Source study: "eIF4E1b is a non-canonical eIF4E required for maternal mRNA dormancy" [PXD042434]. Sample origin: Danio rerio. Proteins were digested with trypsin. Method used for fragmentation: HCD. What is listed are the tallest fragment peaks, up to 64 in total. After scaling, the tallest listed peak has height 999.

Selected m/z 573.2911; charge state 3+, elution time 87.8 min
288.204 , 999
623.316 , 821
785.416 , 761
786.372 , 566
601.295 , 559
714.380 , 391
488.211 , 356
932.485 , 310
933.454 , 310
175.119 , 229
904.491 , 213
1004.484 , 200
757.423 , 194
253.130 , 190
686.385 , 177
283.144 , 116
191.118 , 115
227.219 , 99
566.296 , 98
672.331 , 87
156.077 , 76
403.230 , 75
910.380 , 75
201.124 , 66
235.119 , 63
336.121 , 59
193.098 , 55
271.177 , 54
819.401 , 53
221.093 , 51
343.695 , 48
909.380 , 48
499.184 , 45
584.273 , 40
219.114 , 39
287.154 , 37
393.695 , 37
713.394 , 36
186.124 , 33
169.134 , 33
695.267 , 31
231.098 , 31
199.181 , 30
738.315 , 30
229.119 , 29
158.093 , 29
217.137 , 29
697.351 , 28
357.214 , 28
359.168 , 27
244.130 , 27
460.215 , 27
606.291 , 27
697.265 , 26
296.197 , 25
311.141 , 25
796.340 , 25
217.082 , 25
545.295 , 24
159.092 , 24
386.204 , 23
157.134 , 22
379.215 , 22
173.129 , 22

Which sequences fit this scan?
SRDELIAFYGYDIR (high, 99%)

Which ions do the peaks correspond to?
{"158.093": "y1-NH3", "175.119": "y1", "191.118": "internal AF-CO", "193.098": "internal YG-CO", "201.124": "internal DI-CO", "219.114": "internal AF", "221.093": "internal YG", "229.119": "internal DI", "271.177": "y2-NH3", "283.144": "internal FY-CO", "288.204": "y2", "311.141": "internal FY", "336.121": "internal GYD", "359.168": "b3", "386.204": "y3-NH3", "393.695": "y6 2+", "403.230": "y3", "460.215": "a4", "488.211": "b4", "499.184": "internal YGYD", "566.296": "y4", "584.273": "b5-NH3", "601.295": "b5", "606.291": "y5-NH3", "623.316": "y5", "686.385": "a6", "697.351": "b6-NH3", "714.380": "b6", "757.423": "a7", "785.416": "b7", "786.372": "y6", "904.491": "a8", "932.485": "b8", "933.454": "y7", "1004.484": "y8"}

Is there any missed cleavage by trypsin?
Total missed: 1 (after R2).

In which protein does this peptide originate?
Protein CASC3 (casc3, Q1ECZ4), residues 231 to 244.

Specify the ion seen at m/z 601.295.
It is b5 at m/z 601.295: the first 5 residues (SRDEL), charge 1+.

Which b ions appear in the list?
b3, b4, b5, b6, b7 and b8.